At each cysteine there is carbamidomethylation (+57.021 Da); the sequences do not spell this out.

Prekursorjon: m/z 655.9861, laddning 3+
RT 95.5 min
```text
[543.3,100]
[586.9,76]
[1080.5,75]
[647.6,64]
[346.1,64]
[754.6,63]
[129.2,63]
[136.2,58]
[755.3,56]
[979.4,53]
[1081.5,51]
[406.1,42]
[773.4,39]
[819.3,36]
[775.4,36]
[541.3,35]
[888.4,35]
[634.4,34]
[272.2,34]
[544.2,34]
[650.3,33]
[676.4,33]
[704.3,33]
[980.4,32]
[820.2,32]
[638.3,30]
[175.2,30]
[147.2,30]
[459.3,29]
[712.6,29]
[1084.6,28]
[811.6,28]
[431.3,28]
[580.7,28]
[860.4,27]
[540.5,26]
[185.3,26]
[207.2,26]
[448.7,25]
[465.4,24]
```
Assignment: (-17.03)-QPHLGVSAITCYLHACR
Match probability: 0.99
Formula: C85H132N26O24S2
Mass error: +0.8 ppm
Bond coverage: 11 of 16
Organism: Danio rerio
Residues whose order the peaks leave open: Q1-P2, G5-V6, S7-A8, Y12-L13, A15-C16
Fragment assignments:
```text
[543.3,100] "y4"
[586.9,76] "y15(3+)"
[1080.5,75] "y8"
[647.6,64] "unknown"
[346.1,64] "b3"
[754.6,63] "y13(2+)"
[129.2,63] "unknown"
[136.2,58] "imm(Y)"
[755.3,56] "unknown"
[979.4,53] "y7"
[1081.5,51] "y8+i"
[406.1,42] "y3"
[773.4,39] "b8"
[819.3,36] "y6"
[775.4,36] "unknown"
[541.3,35] "unknown"
[888.4,35] "unknown"
[634.4,34] "unknown"
[272.2,34] "y4(2+)"
[544.2,34] "y4+i"
[650.3,33] "precursor-18(3+)"
[676.4,33] "y11(2+)"
[704.3,33] "unknown"
[980.4,32] "y7+i"
[820.2,32] "unknown"
[638.3,30] "y5-18"
[175.2,30] "y1"
[147.2,30] "unknown"
[459.3,29] "b4"
[712.6,29] "b13(2+)"
[1084.6,28] "unknown"
[811.6,28] "unknown"
[431.3,28] "a4"
[580.7,28] "unknown"
[860.4,27] "unknown"
[540.5,26] "y8(2+)"
[185.3,26] "unknown"
[207.2,26] "unknown"
[448.7,25] "unknown"
[465.4,24] "unknown"
```

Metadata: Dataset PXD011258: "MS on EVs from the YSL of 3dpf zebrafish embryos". Species of origin: Danio rerio. The sample: material: extracellular vesicles. Digest: trypsin. Acquisition: HCD on LTQ Orbitrap. Fragment m/z values are accurate only to about 0.5.